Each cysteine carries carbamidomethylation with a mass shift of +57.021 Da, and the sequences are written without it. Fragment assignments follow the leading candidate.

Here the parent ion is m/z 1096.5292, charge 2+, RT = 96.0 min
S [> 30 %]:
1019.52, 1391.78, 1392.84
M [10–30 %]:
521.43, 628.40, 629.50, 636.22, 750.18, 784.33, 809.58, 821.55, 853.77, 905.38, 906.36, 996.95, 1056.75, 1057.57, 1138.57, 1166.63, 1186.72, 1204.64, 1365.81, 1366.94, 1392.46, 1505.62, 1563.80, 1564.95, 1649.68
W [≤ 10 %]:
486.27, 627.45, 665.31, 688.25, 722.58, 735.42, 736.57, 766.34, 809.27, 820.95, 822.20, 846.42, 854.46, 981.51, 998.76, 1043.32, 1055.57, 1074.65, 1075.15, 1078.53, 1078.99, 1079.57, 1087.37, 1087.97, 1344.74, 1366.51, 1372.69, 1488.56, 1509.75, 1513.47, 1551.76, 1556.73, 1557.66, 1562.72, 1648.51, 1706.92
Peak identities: {"y4": 521.43, "y5 +D": 636.22, "y6 +V": 735.42, "y8 +GL": 905.38, "y9 +N": 1019.52, "y10 +F": 1166.63, "y12 +PQ": 1391.78, "y13 +N": 1505.62, "y14 +G": 1562.72, "y15 +S": 1649.68, "y16 +G": 1706.92, "b5": 486.27, "b14": 1344.74, "b16 +LV": 1556.73, "y13-NH3": 1488.56, "b9-NH3": 784.33, "b16 iso1": 1557.66}
Proposed peptide: LASDVGSGNPQFNGLVDCLTK (almost certain, 99%)
PTMs: only the fixed ones
Formula: C93H150N26O33S
Error: -6.4 ppm
Measured neutral mass: 2191.044 Da
Stretches of unproven order: L1-V5, P10-Q11, C18-K21

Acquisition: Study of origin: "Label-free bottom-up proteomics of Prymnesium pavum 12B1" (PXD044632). The sample derives from Prymnesium parvum. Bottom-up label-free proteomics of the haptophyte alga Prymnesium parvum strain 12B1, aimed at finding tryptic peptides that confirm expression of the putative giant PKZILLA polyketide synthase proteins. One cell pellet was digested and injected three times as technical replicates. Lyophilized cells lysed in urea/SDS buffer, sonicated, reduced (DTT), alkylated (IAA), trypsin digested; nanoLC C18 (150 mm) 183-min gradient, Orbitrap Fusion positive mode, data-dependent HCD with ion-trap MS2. Sample details: strain: 12B1; material: lyophilized cell pellet; extract: tryptic peptides (urea/SDS lysate). The proteins had been digested by trypsin. Fragmentation: CID; instrument: Orbitrap Fusion. Expect fragment mass errors of up to 0.5 m/z.